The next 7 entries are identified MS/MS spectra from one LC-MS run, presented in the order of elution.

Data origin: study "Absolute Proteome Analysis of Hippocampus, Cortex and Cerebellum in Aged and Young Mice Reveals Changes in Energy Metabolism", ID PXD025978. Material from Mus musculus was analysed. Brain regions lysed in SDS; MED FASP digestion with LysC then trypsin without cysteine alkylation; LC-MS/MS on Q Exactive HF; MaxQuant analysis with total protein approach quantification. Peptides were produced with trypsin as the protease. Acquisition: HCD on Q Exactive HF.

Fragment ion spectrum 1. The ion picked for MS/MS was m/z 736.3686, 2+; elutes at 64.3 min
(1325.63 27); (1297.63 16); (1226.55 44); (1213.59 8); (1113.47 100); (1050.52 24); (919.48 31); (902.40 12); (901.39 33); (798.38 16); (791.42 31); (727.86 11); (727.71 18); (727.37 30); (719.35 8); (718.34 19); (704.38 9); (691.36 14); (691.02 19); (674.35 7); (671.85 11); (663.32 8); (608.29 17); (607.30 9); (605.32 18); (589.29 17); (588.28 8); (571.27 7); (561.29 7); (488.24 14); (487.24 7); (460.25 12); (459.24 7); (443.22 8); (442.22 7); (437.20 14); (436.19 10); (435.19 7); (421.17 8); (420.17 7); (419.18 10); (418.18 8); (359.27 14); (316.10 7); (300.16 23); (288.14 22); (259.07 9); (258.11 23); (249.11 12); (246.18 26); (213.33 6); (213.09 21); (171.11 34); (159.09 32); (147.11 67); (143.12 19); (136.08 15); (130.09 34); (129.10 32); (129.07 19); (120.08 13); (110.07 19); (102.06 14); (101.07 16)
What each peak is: a1 = 102.06; y1-H2O = 129.10; y1-NH3 = 130.09; imm(Y) = 136.08; y1 = 147.11; y2 = 246.18; internal CPD = 316.10; y3 = 359.27; b11²⁺ = 663.32; y11²⁺ = 671.85; y6 = 674.35; precursor-NH3²⁺ = 727.86; b6 = 798.38; b7 = 901.39; b9 = 1113.47; b10 = 1226.55; a11 = 1297.63; b11 = 1325.63
Match: ERYSYVCPDLVK
ID confidence: 99%

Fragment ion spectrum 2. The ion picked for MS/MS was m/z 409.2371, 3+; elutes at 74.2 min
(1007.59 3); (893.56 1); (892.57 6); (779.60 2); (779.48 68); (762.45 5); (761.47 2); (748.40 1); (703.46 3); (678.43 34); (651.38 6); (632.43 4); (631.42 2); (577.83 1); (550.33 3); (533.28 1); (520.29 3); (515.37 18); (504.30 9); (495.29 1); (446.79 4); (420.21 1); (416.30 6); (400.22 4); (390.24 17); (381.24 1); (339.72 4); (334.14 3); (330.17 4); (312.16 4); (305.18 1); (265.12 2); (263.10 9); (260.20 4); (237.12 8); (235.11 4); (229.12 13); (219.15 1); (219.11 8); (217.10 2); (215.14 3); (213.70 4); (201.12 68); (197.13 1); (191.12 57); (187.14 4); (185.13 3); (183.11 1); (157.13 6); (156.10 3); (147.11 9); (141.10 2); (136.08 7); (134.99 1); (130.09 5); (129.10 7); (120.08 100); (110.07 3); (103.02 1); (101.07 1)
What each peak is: imm(F) = 120.08; y1-H2O = 129.10; y1-NH3 = 130.09; imm(Y) = 136.08; y1 = 147.11; internal IT-CO = 187.14; a2 = 191.12; internal IT-H2O = 197.13; internal DI-CO = 201.12; internal IT = 215.14; b2 = 219.11; internal DI = 229.12; internal FD-CO = 235.11; internal TY-CO = 237.12; y2 = 260.20; internal FD = 263.10; internal TY = 265.12; internal DIT-H2O = 312.16; internal DIT = 330.17; b3 = 334.14; y5²⁺ = 339.72; y6-H2O²⁺ = 381.24; y6²⁺ = 390.24; y3 = 416.30; y7²⁺ = 446.79; y8-H2O²⁺ = 495.29; y8²⁺ = 504.30; y4 = 515.37; internal TYVR = 520.29; y9²⁺ = 577.83; y5 = 678.43; y6-H2O = 761.47; y6-NH3 = 762.45; y6 = 779.48; y7 = 892.57; y8 = 1007.59
Match: AFDITYVRLK
ID confidence: 99%

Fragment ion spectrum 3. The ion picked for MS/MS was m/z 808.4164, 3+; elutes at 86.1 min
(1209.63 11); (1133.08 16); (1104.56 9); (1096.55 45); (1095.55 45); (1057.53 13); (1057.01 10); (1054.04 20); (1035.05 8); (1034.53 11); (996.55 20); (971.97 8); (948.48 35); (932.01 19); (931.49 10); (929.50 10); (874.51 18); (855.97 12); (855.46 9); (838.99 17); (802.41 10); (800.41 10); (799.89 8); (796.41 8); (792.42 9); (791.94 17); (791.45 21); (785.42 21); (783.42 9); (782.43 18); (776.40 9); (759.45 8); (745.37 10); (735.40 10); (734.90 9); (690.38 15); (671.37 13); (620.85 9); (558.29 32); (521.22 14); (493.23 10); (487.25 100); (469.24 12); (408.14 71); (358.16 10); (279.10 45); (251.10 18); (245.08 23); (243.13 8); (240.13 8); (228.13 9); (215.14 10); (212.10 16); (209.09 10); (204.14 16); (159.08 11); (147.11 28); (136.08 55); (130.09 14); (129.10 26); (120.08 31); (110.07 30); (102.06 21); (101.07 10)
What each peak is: imm(Q) = 101.07; a1 = 102.06; imm(F) = 120.08; y1-H2O = 129.10; y1-NH3 = 130.09; y1 = 147.11; b2-H2O = 209.09; y11²⁺ = 620.85; y13²⁺ = 734.90; y13²⁺+i = 735.40; y14-H2O²⁺ = 782.43; y7-NH3 = 785.42; y14²⁺ = 791.45; precursor-H2O³⁺ = 802.41; y15²⁺ = 855.46; y15²⁺+i = 855.97
Match: EPEPNFQLLDNPARVM[+15.9949]PAQLK
ID confidence: 90%

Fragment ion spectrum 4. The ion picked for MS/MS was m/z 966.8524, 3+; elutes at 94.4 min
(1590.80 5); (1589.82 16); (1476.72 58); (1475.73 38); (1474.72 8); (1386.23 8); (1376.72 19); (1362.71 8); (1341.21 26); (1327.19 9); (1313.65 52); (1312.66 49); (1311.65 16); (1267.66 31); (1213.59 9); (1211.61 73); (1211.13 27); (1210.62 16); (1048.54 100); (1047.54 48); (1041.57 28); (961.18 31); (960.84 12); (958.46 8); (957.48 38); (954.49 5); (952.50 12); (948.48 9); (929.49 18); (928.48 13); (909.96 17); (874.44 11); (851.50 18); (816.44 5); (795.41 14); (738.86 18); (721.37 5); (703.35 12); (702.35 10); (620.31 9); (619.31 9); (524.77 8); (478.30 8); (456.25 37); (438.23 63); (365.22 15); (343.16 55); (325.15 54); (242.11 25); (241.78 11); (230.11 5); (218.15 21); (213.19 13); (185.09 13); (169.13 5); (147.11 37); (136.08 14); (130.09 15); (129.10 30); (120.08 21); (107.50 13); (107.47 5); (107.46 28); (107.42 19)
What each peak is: imm(F) = 120.08; y1-H2O = 129.10; y1-NH3 = 130.09; y1 = 147.11; y2 = 218.15; y3 = 365.22; y4 = 478.30; y13²⁺ = 816.44; b9 = 928.48; y15²⁺ = 929.49; precursor-H2O³⁺ = 960.84; precursor-NH3³⁺ = 961.18; b10 = 1041.57; b21²⁺ = 1211.13; b12 = 1267.66; b23²⁺ = 1341.21; b24²⁺ = 1376.72
Match: ASSRLENLGIPEEELLRQQQELFAK
ID confidence: 90%

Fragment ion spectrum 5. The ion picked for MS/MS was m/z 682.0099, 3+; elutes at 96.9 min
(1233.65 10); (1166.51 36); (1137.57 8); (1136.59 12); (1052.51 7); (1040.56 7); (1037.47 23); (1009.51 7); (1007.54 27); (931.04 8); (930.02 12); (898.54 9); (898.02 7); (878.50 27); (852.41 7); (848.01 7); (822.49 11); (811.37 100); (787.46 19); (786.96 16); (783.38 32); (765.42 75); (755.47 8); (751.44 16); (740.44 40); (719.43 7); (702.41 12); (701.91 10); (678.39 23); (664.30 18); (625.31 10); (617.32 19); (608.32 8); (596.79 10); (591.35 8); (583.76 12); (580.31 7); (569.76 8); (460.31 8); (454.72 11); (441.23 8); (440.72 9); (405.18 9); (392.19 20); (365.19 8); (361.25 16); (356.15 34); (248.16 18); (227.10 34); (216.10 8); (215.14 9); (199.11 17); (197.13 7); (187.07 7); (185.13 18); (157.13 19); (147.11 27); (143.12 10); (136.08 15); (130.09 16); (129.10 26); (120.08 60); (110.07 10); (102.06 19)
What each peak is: imm(E) = 102.06; imm(F) = 120.08; y1-H2O = 129.10; y1-NH3 = 130.09; y1 = 147.11; b2 = 187.07; internal LT-H2O = 197.13; internal PE-CO = 199.11; internal LT = 215.14; internal PE = 227.10; y2 = 248.16; internal PEE = 356.15; y3 = 361.25; internal SSMV = 405.18; b8²⁺ = 454.72; y4 = 460.31; b10²⁺ = 583.76; y5 = 591.35; y11-H2O²⁺ = 608.32; y11²⁺ = 617.32; b6 = 664.30; y6 = 678.39; y7 = 765.42; a7 = 783.38; b7 = 811.37; y8 = 878.50; y9 = 1007.54; b9 = 1037.47; y10 = 1136.59; b10 = 1166.51; y11 = 1233.65
Match: GESRSFFPEEISSMVLTK
ID confidence: 99%

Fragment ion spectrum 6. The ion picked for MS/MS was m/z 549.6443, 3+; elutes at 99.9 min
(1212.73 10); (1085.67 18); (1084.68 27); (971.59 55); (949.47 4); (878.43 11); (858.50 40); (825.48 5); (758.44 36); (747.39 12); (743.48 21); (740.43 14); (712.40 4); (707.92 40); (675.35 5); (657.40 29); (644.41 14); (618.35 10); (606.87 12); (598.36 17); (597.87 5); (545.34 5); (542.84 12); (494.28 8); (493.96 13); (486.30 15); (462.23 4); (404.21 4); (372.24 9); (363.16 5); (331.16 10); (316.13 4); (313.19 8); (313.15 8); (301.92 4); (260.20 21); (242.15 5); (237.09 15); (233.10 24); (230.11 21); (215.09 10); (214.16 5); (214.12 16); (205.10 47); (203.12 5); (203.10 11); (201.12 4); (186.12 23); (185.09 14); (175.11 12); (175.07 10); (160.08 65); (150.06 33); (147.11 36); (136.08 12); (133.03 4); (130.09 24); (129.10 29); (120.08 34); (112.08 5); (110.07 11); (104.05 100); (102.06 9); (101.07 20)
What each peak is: imm(Q) = 101.07; imm(E) = 102.06; imm(M) = 104.05; y1-H2O = 129.10; y1-NH3 = 130.09; y1 = 147.11; internal TT-CO = 175.11; internal TT-H2O = 185.09; internal TT = 203.10; a2 = 205.10; internal QI-CO = 214.16; b2-H2O = 215.09; internal TQ = 230.11; b2 = 233.10; internal QI = 242.15; y2 = 260.20; internal TTQ-H2O = 313.15; b3-H2O = 316.13; internal TTQ = 331.16; y6²⁺ = 372.24; y8²⁺ = 486.30; y9²⁺ = 542.84; y4 = 545.34; y10-H2O²⁺ = 597.87; y10-NH3²⁺ = 598.36; y10²⁺ = 606.87; y5 = 644.41; y11²⁺ = 657.40; y12²⁺ = 707.92; y6 = 743.48; y13²⁺ = 758.44; y7 = 858.50; y8 = 971.59; y9 = 1084.68; y10 = 1212.73
Match: MTTTQILDVVRELK
ID confidence: 99%

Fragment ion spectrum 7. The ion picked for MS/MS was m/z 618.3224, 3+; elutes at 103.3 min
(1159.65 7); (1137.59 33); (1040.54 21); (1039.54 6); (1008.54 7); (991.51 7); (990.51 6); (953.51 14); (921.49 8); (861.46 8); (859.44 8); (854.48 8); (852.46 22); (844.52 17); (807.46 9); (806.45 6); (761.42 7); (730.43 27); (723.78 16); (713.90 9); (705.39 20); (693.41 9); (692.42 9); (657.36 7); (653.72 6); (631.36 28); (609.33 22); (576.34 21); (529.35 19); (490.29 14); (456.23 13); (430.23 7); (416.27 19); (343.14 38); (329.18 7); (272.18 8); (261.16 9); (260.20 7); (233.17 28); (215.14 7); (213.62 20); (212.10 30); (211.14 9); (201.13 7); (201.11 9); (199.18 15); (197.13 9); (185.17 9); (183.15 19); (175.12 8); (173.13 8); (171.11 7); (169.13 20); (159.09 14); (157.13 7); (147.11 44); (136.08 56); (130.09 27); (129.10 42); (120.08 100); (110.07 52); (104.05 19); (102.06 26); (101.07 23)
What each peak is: imm(Q) = 101.07; imm(E) = 102.06; imm(M) = 104.05; imm(F) = 120.08; y1-H2O = 129.10; y1-NH3 = 130.09; y1 = 147.11; a2 = 233.17; y2 = 260.20; b2 = 261.16; internal QSI = 329.18; internal PNM = 343.14; y5 = 576.34; y6 = 705.39; y7 = 852.46; y8 = 953.51; y9 = 1040.54; y10 = 1137.59
Match: LFPNMLPSTFETQSIK
ID confidence: 99%